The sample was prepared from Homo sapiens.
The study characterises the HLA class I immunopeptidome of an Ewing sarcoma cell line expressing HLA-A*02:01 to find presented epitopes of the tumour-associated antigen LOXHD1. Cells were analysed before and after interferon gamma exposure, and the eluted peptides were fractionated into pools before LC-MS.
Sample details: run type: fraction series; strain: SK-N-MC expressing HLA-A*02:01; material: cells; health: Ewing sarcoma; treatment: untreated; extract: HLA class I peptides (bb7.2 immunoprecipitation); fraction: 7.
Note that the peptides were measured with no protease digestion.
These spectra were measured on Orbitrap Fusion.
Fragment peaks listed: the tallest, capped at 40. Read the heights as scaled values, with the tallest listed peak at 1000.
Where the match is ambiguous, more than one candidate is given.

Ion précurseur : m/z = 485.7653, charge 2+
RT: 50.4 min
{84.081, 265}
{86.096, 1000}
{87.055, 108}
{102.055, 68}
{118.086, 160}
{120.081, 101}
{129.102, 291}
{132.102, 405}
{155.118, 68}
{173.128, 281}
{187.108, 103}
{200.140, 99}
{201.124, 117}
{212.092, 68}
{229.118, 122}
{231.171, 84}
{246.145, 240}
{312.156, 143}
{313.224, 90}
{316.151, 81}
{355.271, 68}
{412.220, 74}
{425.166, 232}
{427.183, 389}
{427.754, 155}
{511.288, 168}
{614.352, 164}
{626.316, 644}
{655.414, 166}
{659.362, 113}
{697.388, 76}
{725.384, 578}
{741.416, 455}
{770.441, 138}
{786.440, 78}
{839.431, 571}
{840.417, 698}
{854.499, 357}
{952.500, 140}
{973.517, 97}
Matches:
- KAPDVDVNI (confidence 99%)
Elemental formula: C42H71N11O15
Monoisotopic mass: 969.5131 Da
Matched intensity: 53%
Cleavages seen: 6 of 8
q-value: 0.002
Protein: Neuroblast differentiation-associated protein AHNAK (AHNAK, Q09666)
Position in protein: 5056-5064
Organism: Homo sapiens
Fragment assignments: immonium K-NH3 at 84.081, immonium L/I at 86.096, immonium N at 87.055, y1 at 132.102, b2 at 200.140, y2-NH3 at 229.118, y2 at 246.145, int(PDV) at 312.156, b4 at 412.220, int(PDVD) at 427.183, b5 at 511.288, b6 at 626.316, a7 at 697.388, b7 at 725.384, b8 at 839.431